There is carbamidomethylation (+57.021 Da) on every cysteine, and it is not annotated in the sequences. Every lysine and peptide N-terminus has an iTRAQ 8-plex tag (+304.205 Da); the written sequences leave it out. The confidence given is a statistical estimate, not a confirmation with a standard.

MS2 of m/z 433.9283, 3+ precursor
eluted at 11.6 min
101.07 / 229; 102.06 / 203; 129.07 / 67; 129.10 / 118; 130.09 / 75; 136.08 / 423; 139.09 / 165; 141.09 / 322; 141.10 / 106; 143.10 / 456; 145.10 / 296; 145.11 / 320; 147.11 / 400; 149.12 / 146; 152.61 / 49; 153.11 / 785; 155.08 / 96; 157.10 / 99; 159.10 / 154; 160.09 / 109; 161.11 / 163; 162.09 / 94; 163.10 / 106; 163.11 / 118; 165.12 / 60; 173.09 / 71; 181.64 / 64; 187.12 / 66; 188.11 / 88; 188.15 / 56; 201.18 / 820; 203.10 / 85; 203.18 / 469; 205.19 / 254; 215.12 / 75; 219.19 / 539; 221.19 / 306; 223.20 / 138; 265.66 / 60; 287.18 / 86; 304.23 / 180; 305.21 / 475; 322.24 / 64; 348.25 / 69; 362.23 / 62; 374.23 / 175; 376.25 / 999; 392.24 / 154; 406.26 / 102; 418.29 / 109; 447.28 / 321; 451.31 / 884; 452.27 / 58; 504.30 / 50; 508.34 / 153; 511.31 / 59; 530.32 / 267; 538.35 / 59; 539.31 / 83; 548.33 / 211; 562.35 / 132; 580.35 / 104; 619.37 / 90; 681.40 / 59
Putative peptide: AATATEK (prob. 0.99)
Elemental formula: C42[13C]14H98N14[15N]2O18 | Theoretical neutral mass: 1298.7655 Da | Mass error: -1.9 ppm | Source protein: acetyl-CoA C-acetyltransferase (phaA, B0JWU1) | Location: 214-220 | Organism: Microcystis aeruginosa | Order not shown by the fragments: none
Peak labels: 102.06: imm. E; 305.21: tag ion; 348.25: a1+; 376.25: b1+; 447.28: b2+; 451.31: y1+; 530.32: b3-H2O+; 548.33: b3+; 562.35: y2-H2O+; 580.35: y2+; 619.37: b4+; 681.40: y3+

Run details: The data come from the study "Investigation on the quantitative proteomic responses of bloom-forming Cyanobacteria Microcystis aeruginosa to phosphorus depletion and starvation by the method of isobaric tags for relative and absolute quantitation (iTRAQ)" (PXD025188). Organism: Microcystis aeruginosa. Digestion was done with trypsin. Acquired on Q Exactive HF with HCD.